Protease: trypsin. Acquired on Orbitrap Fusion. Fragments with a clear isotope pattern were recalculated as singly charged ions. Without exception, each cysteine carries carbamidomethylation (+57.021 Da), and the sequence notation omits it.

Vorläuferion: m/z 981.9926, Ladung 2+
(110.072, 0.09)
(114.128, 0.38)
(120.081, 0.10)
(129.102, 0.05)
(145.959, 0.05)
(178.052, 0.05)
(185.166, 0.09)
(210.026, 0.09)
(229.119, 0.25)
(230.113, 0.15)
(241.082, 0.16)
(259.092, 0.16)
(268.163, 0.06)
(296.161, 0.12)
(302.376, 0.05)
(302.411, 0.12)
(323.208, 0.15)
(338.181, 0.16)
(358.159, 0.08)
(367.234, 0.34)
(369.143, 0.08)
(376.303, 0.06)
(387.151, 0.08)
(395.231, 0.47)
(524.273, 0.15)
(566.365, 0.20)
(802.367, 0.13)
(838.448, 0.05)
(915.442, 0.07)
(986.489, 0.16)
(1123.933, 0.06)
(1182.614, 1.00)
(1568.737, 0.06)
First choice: (-17.03)-QALVEEQPVALTAYEYR
ID confidence: 99%
Other candidates: -
Mods: cyclisation to pyroglutamate on the N-terminus | Elemental formula: C89H135N21O29 | Measured neutral mass: 1961.971 Da
Fragment assignments:
229.119  int VE
241.082  int EE-H2O
259.092  int EE
268.163  a3
296.161  b3
338.181  y2
358.159  int VEE
367.234  a4
387.151  int EEQ
395.231  b4
524.273  b5
802.367  y6
915.442  y7
986.489  y8
1182.614  y10
1568.737  y13